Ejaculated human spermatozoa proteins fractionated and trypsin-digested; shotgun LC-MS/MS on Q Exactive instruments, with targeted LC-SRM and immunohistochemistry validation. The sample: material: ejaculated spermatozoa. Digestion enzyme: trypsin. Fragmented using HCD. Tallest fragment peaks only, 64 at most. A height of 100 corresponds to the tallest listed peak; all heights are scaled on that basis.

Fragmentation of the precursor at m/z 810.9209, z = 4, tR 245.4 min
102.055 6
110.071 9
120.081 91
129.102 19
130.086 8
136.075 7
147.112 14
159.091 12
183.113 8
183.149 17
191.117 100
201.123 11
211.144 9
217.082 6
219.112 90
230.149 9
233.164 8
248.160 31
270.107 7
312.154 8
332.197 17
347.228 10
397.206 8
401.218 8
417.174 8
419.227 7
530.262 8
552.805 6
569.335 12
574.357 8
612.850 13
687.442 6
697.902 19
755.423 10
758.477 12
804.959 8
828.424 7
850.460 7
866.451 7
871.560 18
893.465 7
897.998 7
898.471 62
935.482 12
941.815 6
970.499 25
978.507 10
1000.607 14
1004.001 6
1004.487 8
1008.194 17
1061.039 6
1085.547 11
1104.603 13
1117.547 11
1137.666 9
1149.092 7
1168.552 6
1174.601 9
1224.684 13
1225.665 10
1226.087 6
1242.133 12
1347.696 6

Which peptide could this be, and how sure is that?
AFLSEPIGEKDVC[Carbamidomethyl]WVDGISHELAINLVTK (0.99)

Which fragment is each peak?
191.117: a2
120.081: imm F
219.112: b2
898.471: y24+++
248.160: y2
970.499: y26+++
129.102: y1-H2O
697.902: y13++
871.560: y8
1008.194: y27+++
332.197: b3
183.149: int. PI-CO
1000.607: y9
147.112: y1
1224.684: y11
612.850: y11++
569.335: y10++
159.091: imm W
758.477: y7
1242.133: y22++
201.123: int. LS
347.228: y3
755.423: y14++
211.144: int. PI
110.071: imm H
230.149: y2-H2O
1137.666: y10
804.959: y15++
574.357: y5
530.262: b5-H2O
183.113: int. LS-H2O
397.206: int. EPIG
401.218: b4-H2O
130.086: y1-NH3
1149.092: y20++
897.998: y16++
419.227: b4
828.424: y22+++
217.082: int. SE
102.055: imm E
687.442: y6

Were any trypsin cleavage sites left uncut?
After K10; 1 in total.

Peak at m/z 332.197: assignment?
Assignment for m/z 332.197: b3, i.e. the first 3 residues (AFL), charge 1+.

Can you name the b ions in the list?
b2, b3 and b4.

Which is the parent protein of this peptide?
Barrier-to-autointegration factor-like protein (BANF2, Q9H503), residues 10 to 38.